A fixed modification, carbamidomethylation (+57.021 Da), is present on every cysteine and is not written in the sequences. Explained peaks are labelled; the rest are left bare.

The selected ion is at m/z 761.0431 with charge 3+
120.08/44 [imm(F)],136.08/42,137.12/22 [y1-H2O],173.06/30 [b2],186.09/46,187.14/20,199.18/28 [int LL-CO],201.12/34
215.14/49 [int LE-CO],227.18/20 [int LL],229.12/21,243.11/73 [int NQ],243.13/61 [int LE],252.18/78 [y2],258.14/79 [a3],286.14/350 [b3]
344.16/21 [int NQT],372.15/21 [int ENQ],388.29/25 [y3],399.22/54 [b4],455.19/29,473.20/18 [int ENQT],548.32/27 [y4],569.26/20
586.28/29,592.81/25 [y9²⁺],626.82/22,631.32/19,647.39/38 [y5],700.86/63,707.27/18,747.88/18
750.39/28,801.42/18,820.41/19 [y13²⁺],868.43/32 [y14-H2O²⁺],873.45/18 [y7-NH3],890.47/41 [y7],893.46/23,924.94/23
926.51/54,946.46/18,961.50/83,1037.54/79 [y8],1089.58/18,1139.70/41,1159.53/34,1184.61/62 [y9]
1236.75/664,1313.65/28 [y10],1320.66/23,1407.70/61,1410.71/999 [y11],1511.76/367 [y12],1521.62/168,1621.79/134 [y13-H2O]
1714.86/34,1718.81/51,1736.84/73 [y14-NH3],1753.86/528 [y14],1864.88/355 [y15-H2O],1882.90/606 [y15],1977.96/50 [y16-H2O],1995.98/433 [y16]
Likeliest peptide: DGLLENQTPEFFQDVCK(+8)PK(+8) [very high, 99%]
Modifications: a heavy SILAC label on K17 and a heavy SILAC label on K19; Calculated mass: 2280.1067 Da; Share of listed intensity explained: 74%; Bond coverage: 15 of 18; Organism: Homo sapiens; Precursor neutral mass: 2280.107 Da; Residues the ladder does not order: D1-G2, Q13-D14, P18-K19

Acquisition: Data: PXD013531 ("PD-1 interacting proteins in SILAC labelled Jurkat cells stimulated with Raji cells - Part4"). The material is from Homo sapiens. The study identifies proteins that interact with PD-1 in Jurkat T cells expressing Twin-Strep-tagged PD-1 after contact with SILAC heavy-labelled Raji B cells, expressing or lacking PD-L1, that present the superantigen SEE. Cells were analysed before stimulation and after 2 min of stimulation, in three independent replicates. Proteins were subjected to digestion with trypsin. Acquisition instrument: Orbitrap Fusion Lumos. Charge deconvolution was applied to those fragments whose charge was readable.